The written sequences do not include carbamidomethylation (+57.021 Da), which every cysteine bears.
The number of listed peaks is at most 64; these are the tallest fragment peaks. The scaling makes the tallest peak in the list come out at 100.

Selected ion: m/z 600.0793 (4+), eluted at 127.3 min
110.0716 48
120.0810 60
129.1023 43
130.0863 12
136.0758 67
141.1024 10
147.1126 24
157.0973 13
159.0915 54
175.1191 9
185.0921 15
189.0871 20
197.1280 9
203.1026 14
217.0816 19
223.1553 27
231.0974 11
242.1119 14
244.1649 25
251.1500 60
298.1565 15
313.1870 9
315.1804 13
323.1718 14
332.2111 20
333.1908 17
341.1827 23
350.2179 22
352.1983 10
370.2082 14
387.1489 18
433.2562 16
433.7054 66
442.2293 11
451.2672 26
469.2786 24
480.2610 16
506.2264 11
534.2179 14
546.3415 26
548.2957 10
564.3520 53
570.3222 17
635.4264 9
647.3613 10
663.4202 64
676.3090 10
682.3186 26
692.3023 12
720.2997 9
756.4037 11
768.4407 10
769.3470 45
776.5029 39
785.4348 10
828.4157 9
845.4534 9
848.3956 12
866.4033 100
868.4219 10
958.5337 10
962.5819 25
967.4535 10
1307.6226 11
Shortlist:
#1 HLVTLVLWKPGSVTPSSDFWK, 99%
Mods: none; Elemental formula: C115H173N27O29; Monoisotopic mass: 2396.2893 Da; Mass error: -0.5 ppm; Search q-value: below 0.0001; Taxon: Mus musculus; Precursor neutral mass: 2396.288 Da
Annotation: 110.0716 H immonium | 120.0810 F immonium | 129.1023 y_1-18 | 130.0863 y_1-17 | 147.1126 y_1 | 157.0973 PS-28 internal | 159.0915 W immonium | 185.0921 PS internal | 223.1553 a_2 | 242.1119 PGS internal | 251.1500 b_2 | 315.1804 y_2-18 | 332.2111 b_6^2+ | 333.1908 y_2 | 341.1827 PGSV internal | 350.2179 b_3 | 370.2082 KPGS internal | 387.1489 PSSD internal | 433.2562 b_4-18 | 433.7054 y_7^2+ | 442.2293 PGSVT internal | 451.2672 b_4 | 480.2610 y_3 | 534.2179 PSSDF internal | 546.3415 b_5-18 | 564.3520 b_5 | 635.4264 a_6 | 663.4202 b_6 | 682.3186 y_5 | 720.2997 PSSDFW internal | 769.3470 y_6 | 776.5029 b_7 | 848.3956 y_7-18 | 866.4033 y_7 | 962.5819 b_8 | 967.4535 y_8 | 1307.6226 y_12

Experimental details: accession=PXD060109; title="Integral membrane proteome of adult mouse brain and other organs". The sample originates from Mus musculus. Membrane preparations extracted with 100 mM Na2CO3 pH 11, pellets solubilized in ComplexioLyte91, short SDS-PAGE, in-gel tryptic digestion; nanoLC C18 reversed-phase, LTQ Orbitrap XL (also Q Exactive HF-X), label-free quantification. Sample conditions: genotype: wild type; material: kidney; extract: integral membrane fraction (carbonate-extracted); time: adult. Proteolysis was carried out with trypsin.